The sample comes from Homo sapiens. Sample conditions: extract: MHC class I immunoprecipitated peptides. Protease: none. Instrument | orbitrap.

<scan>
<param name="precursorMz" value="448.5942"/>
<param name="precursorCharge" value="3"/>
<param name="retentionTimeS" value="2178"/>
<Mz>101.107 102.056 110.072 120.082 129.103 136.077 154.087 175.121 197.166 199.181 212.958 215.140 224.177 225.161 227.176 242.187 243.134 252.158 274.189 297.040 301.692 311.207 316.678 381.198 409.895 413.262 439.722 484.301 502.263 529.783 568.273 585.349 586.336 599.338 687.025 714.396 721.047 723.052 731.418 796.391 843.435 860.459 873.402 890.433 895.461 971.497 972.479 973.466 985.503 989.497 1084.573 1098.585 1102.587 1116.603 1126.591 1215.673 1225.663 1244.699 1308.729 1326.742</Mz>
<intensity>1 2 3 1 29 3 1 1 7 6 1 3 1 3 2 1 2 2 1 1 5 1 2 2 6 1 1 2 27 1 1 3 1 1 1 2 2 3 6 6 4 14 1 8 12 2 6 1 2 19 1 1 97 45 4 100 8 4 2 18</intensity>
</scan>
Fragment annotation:
274.19: y2
301.69: y5 2+
731.42: y6
860.46: y7
989.50: y8
1102.59: y9
1215.67: y10
242.19: b2
413.26: y3-NH3
484.30: y4-NH3
585.35: y5-NH3
714.40: y6-NH3
971.50: y8-H2O
972.48: y8-NH3
1084.57: y9-H2O
599.34: y10-H2O 2+
224.18: b2-H2O
225.16: b2-NH3
101.11: a1
199.18: int LI-CO
215.14: int IE-CO
227.18: int LI
243.13: int IE
102.06: Imm-E
Best match: KLIEEETARRV
Match confidence: 99%
Elemental formula: C57H102N18O19
Precursor mass error: +2.9 ppm
Share of listed intensity explained: 57%
Neutral mass: 1342.761 Da